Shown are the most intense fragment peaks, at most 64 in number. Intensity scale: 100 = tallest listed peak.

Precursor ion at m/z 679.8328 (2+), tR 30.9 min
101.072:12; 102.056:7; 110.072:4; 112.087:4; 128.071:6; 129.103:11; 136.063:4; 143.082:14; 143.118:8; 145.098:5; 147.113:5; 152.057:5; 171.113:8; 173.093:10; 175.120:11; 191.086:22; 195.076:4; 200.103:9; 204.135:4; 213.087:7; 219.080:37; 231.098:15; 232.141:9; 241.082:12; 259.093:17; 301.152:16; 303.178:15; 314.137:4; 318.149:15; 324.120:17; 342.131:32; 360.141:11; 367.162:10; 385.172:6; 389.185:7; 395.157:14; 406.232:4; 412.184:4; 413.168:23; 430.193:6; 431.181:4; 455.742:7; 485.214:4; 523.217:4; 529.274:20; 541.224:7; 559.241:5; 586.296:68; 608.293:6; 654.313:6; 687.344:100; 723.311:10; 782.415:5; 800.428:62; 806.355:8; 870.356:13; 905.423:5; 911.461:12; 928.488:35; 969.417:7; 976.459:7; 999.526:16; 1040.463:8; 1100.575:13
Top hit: EETAQLTGPEAGR - 0.99
PTMs: none
Molecular formula: C55H91N17O23
Monoisotopic mass: 1357.6474 Da
Precursor mass error: +2.7 ppm
Matched intensity: 67%
Backbone bonds with an ion: 10 of 12
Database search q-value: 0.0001
Protein: Protein PRRC2A (PRRC2A, P48634)
Residues: 888-900
Stretches of unproven order: P9-E10
Fragment annotation: immonium Q at 101.072, a1 at 102.056, immonium R-NH3 at 112.087, int. TA-CO at 145.098, int. TA at 173.093, y1 at 175.120, int. AQ at 200.103, a2 at 231.098, y2 at 232.141, b2-H2O at 241.082, b2 at 259.093, int. TAQ at 301.152, y3 at 303.178, b3-H2O at 342.131, b3 at 360.141, int. TGPE at 385.172, b4-H2O at 413.168, int. ETAQ at 430.193, b4 at 431.181, y9-H2O++ at 455.742, y5 at 529.274, b5-H2O at 541.224, b5 at 559.241, y6 at 586.296, b6-H2O at 654.313, y7 at 687.344, y8-H2O at 782.415, y8 at 800.428, y9-NH3 at 911.461, y9 at 928.488, y10 at 999.526, y11 at 1100.575

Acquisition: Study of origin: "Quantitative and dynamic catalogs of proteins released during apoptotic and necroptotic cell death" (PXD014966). The sample derives from Homo sapiens. Sample conditions: time: 7 h; method: label-free. The protease here was trypsin. Fragmentation method: HCD.